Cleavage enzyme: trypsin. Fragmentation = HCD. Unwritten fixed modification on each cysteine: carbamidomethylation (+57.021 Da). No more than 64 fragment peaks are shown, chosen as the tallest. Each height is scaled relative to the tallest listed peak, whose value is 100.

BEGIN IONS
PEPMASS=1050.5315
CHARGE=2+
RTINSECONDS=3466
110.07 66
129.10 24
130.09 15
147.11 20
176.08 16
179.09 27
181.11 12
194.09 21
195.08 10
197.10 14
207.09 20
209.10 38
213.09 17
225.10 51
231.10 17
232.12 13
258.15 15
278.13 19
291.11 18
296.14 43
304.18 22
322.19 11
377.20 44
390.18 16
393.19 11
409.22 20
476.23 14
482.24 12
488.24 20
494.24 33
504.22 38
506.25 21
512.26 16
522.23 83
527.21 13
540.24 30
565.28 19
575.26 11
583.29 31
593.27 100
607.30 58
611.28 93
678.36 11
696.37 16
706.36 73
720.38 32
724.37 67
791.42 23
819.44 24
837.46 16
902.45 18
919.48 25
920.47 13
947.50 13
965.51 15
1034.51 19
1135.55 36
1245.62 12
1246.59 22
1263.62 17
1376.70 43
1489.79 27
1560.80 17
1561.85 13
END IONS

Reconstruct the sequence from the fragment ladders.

For the precursor at m/z 1050.5315 in charge state 2+, the neutral mass is 2099.048 Da.

y series from the C-terminal end, starting value H2O + H+ (19.018):
y1 147.11: +128.09 = K
y3 377.20: +230.09 = a gap, perhaps E + T, or M + V
y4 506.25: +129.05 = E
y5 607.30: +101.05 = T
y6 720.38: +113.08 = L/I
y7 791.42: +71.04 = A
y8 919.48: +128.06 = Q
y9 1034.51: +115.03 = D
y10 1135.55: +101.04 = T
y11 1263.62: +128.07 = Q
y12 1376.70: +113.08 = L/I
y13 1489.79: +113.09 = L/I
Last y -> MH+ (whole peptide): 610.27 = unidentified residues

Start at 1.007 (a proton) and follow the b series from the N-terminus:
b? 540.24: +539.23 = unidentified residues
b? 611.28: +71.04 = A
b? 724.37: +113.09 = L/I
b? 837.46: +113.09 = L/I
b? 965.51: +128.05 = Q

Reading, N- to C-terminus: [539.23]ALLQTDQALTE[230.09]K (unresolved stretches are given as masses). Leu and Ile weigh the same, so both are written L.

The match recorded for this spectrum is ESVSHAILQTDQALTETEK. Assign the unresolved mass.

The gap of 539.23 is ESVSH, calculated 539.234.
The gap of 230.09 is TE, calculated 230.090.
Total: 2099.038 Da calculated, 2099.048 Da from the precursor.

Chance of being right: 99%
Marked peaks:
m/z 110.07: imm H
m/z 129.10: y1-H2O
m/z 130.09: y1-NH3
m/z 147.11: y1
m/z 181.11: HA-CO internal
m/z 197.10: SH-CO internal
m/z 207.09: SH-H2O internal
m/z 209.10: HA internal
m/z 213.09: TE-H2O internal
m/z 225.10: SH internal
m/z 231.10: TE internal
m/z 258.15: y2-H2O
m/z 278.13: SHA-H2O internal
m/z 296.14: SHA internal
m/z 322.19: HAI internal
m/z 377.20: y3
m/z 409.22: SHAI internal
m/z 488.24: y4-H2O
m/z 506.25: y4
m/z 522.23: b5-H2O
m/z 540.24: b5
m/z 583.29: a6
m/z 593.27: b6-H2O
m/z 607.30: y5
m/z 611.28: b6
m/z 696.37: a7
m/z 706.36: b7-H2O
m/z 720.38: y6
m/z 724.37: b7
m/z 791.42: y7
m/z 819.44: b8-H2O
m/z 837.46: b8
m/z 902.45: y8-NH3
m/z 919.48: y8
m/z 947.50: b9-H2O
m/z 965.51: b9
m/z 1034.51: y9
m/z 1135.55: y10
m/z 1246.59: y11-NH3
m/z 1263.62: y11
m/z 1376.70: y12
m/z 1489.79: y13